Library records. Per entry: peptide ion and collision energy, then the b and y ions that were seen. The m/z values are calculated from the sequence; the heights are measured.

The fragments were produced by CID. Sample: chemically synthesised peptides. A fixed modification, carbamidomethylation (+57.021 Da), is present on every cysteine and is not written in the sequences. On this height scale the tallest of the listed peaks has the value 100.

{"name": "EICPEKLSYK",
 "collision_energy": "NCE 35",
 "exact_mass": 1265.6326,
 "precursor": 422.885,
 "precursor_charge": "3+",
 "peak_list": {"147.113": [1, "y1"],"155.592": [1, "y2(2+)"],"199.108": [1, "y3(2+)"],"243.134": [1, "b2"],"255.650": [1, "y4(2+)"],"310.176": [1, "y2"],"319.697": [1, "y5(2+)"],"379.181": [1, "b6(2+)"],"384.219": [1, "y6(2+)"],"397.208": [5, "y3"],"403.165": [1, "b3"],"432.745": [100, "y7(2+)"],"500.217": [1, "b4"],"510.292": [1, "y4"],"512.760": [5, "y8(2+)"],"560.771": [1, "b9(2+)"],"569.302": [1, "y9(2+)"],"629.260": [1, "b5"],"638.387": [1, "y5"],"767.430": [1, "y6"]}}

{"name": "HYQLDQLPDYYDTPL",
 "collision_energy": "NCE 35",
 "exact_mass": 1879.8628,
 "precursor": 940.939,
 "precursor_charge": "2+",
 "peak_list": {"301.130": [1, "b2"],"330.202": [3, "y3"],"429.188": [1, "b3"],"445.229": [2, "y4"],"498.251": [1, "b8(2+)"],"542.272": [3, "b4"],"555.764": [1, "b9(2+)"],"608.293": [8, "y5"],"637.296": [1, "b10(2+)"],"657.299": [5, "b5"],"771.356": [5, "y6"],"785.358": [17, "b6"],"886.383": [1, "y7"],"898.442": [100, "b7"],"983.436": [78, "y8"],"995.495": [2, "b8"],"1096.520": [13, "y9"],"1110.521": [7, "b9"],"1224.578": [4, "y10"],"1273.585": [25, "b10"],"1339.605": [3, "y11"],"1436.648": [13, "b11"],"1452.689": [1, "y12"],"1551.675": [9, "b12"],"1580.748": [1, "y13"],"1652.723": [69, "b13"],"1749.776": [1, "b14"]}}

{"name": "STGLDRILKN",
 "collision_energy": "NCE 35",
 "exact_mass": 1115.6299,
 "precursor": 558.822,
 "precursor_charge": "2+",
 "peak_list": {"189.087": [5, "b2"],"246.108": [3, "b3"],"261.156": [14, "y2"],"322.216": [2, "y5(2+)"],"359.193": [3, "b4"],"372.206": [1, "b7(2+)"],"374.240": [6, "y3"],"379.730": [1, "y6(2+)"],"428.748": [2, "b8(2+)"],"436.272": [5, "y7(2+)"],"464.782": [24, "y8(2+)"],"474.219": [9, "b5"],"487.324": [5, "y4"],"492.795": [13, "b9(2+)"],"515.306": [11, "y9(2+)"],"630.321": [8, "b6"],"643.425": [19, "y5"],"743.405": [25, "b7"],"758.452": [13, "y6"],"856.489": [100, "b8"],"871.536": [2, "y7"],"928.557": [15, "y8"],"984.584": [4, "b9"],"1029.605": [1, "y9"]}}

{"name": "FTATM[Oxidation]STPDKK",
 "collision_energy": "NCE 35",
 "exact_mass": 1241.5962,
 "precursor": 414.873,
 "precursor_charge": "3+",
 "peak_list": {"138.108": [4, "y2(2+)"],"147.113": [1, "y1"],"244.147": [3, "y4(2+)"],"249.123": [21, "b2"],"275.208": [16, "y2"],"294.671": [1, "y5(2+)"],"320.160": [1, "b3"],"338.187": [1, "y6(2+)"],"421.208": [1, "b4"],"462.229": [6, "y8(2+)"],"487.287": [17, "y4"],"497.747": [100, "y9(2+)"],"548.271": [59, "y10(2+)"],"548.753": [59, "b10(2+)"],"568.244": [2, "b5"],"588.335": [1, "y5"],"655.276": [1, "b6"],"675.367": [2, "y6"],"756.323": [3, "b7"],"822.403": [1, "y7"],"923.450": [1, "y8"],"968.403": [3, "b9"],"994.487": [1, "y9"]}}

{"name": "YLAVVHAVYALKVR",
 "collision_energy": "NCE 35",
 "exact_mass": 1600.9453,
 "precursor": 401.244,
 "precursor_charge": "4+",
 "peak_list": {"172.460": [1, "y4(3+)"],"175.119": [1, "y1"],"201.645": [1, "y3(2+)"],"250.494": [3, "y6(3+)"],"258.187": [1, "y4(2+)"],"274.187": [1, "y2"],"277.155": [10, "b2"],"283.517": [1, "y7(3+)"],"307.196": [1, "y8(3+)"],"342.197": [1, "b6(2+)"],"348.192": [1, "b3"],"352.882": [1, "y9(3+)"],"375.237": [1, "y6(2+)"],"385.905": [6, "y10(3+)"],"402.282": [1, "y3"],"418.928": [4, "y11(3+)"],"424.771": [1, "y7(2+)"],"427.250": [1, "b8(2+)"],"442.607": [100, "y12(3+)"],"447.260": [1, "b4"],"460.290": [2, "y8(2+)"],"480.301": [19, "y13(3+)"],"508.782": [1, "b9(2+)"],"515.366": [1, "y4"],"528.819": [3, "y9(2+)"],"544.300": [1, "b10(2+)"],"546.329": [1, "b5"],"578.353": [5, "y10(2+)"],"586.404": [1, "y5"],"627.888": [1, "y11(2+)"],"664.890": [1, "b12(2+)"],"683.388": [1, "b6"],"749.467": [1, "y6"],"754.425": [1, "b7"],"853.493": [1, "b8"],"1087.594": [1, "b10"]}}

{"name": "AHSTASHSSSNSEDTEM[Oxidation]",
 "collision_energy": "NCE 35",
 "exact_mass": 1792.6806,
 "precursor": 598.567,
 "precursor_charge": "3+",
 "peak_list": {"166.053": [1, "y1"],"209.103": [1, "b2"],"278.130": [1, "b6(2+)"],"295.096": [2, "y2"],"296.135": [1, "b3"],"346.659": [1, "b7(2+)"],"390.175": [1, "b8(2+)"],"396.144": [2, "y3"],"397.183": [1, "b4"],"433.691": [1, "b9(2+)"],"468.220": [1, "b5"],"477.207": [1, "b10(2+)"],"511.170": [3, "y4"],"534.229": [3, "b11(2+)"],"555.252": [1, "b6"],"577.745": [5, "b12(2+)"],"640.213": [1, "y5"],"642.266": [13, "b13(2+)"],"692.311": [1, "b7"],"699.260": [1, "y13(2+)"],"699.779": [9, "b14(2+)"],"727.245": [1, "y6"],"749.784": [1, "y14(2+)"],"750.303": [15, "b15(2+)"],"779.343": [1, "b8"],"793.300": [2, "y15(2+)"],"814.825": [100, "b16(2+)"],"841.288": [1, "y7"],"866.375": [1, "b9"],"1015.352": [1, "y9"],"1067.450": [1, "b11"],"1154.482": [1, "b12"]}}

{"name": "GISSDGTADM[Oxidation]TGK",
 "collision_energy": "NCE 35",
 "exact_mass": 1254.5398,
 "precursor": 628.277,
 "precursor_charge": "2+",
 "peak_list": {"204.134": [2, "y2"],"258.145": [4, "b3"],"305.182": [5, "y3"],"345.177": [2, "b4"],"370.168": [1, "y7(2+)"],"452.217": [6, "y4"],"456.192": [1, "y9(2+)"],"460.204": [13, "b5"],"499.708": [9, "y10(2+)"],"517.225": [1, "b6"],"543.224": [100, "y11(2+)"],"567.244": [19, "y5"],"599.766": [1, "y12(2+)"],"618.273": [7, "b7"],"638.281": [17, "y6"],"689.310": [5, "b8"],"739.329": [10, "y7"],"796.351": [45, "y8"],"804.337": [4, "b9"],"911.378": [22, "y9"],"951.372": [3, "b10"],"998.410": [15, "y10"],"1052.420": [3, "b11"],"1085.442": [19, "y11"],"1109.442": [1, "b12"]}}